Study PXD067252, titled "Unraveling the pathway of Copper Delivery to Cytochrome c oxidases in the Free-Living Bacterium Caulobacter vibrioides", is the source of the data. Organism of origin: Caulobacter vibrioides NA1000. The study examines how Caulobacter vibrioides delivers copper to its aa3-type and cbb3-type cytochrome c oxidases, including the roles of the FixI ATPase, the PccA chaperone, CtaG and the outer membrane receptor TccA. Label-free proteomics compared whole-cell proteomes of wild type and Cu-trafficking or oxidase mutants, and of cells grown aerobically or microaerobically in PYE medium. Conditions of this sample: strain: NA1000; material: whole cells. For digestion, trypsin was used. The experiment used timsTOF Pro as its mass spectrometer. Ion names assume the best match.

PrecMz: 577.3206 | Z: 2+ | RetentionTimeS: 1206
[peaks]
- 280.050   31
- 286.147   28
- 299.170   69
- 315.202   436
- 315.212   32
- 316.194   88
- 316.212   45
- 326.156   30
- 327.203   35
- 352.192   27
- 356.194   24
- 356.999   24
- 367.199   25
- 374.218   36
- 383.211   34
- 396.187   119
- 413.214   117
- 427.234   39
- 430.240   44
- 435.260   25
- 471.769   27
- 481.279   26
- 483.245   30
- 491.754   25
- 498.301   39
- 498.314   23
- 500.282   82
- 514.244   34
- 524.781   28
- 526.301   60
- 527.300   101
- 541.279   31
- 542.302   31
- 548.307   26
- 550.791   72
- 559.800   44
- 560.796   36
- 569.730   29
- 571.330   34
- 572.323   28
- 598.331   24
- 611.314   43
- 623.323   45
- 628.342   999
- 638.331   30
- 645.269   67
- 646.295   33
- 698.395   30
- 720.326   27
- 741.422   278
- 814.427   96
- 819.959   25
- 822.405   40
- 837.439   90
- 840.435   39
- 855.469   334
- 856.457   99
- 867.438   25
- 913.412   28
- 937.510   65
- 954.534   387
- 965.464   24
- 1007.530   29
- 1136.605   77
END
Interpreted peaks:
y3 315.202
y5 500.282
y6 571.330
y7 628.342
y8 741.422
y9 855.469
y10 954.534
b3 299.170
b4 413.214
b5 526.301
b11 1007.530
y7-NH3 611.314
y10-NH3 937.510
b4-NH3 396.187
b9-NH3 822.405
a5 498.301
internal-VNI 327.203
internal-NIGA 356.194
Possible sequences:
- AQVNIGAGQPAK: near certain, 99%
Modifications: none | Monoisotopic mass: 1152.6251 Da | Intensity explained: 63% | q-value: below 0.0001 | Protein: Alpha2 macroglobulin domain-containing extracellular protein (CCNA_03686, A0A0H3CDR9) | Species: Caulobacter vibrioides | Measured neutral mass: 1152.627 Da | Order not shown by the fragments: A1-Q2, G8-Q9, P10-A11